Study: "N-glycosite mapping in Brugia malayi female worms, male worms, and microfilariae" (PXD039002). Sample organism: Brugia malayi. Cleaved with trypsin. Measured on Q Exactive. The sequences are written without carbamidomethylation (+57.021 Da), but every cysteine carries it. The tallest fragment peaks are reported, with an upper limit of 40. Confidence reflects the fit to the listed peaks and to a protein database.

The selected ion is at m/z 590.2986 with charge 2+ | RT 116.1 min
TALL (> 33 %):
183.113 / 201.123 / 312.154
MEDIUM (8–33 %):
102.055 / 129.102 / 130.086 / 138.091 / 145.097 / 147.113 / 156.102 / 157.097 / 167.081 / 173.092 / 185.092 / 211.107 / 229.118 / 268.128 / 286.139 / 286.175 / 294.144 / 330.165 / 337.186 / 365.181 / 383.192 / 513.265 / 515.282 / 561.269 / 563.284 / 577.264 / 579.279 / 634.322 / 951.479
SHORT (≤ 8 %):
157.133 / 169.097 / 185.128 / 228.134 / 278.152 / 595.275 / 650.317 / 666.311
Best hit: EVTALAP[Oxidation]STM[Oxidation]K
Assignment confidence: 70%
Annotation: 201.123 a2 | 312.154 b3-18 | 173.092 TA internal | 294.144 y2 | 211.107 b2-18 | 229.118 b2 | 383.192 b4-18 | 145.097 TA-28 internal | 102.055 a1 | 129.102 y1-18 | 147.113 y1 | 185.092 AP[Oxidation] internal | 286.175 TAL internal | 130.086 y1-17 | 577.264 y5-18 | 330.165 b3 | 157.097 AP[Oxidation]-28 internal | 951.479 y9 | 595.275 y5 | 666.311 y6 | 185.128 AL internal | 157.133 AL-28 internal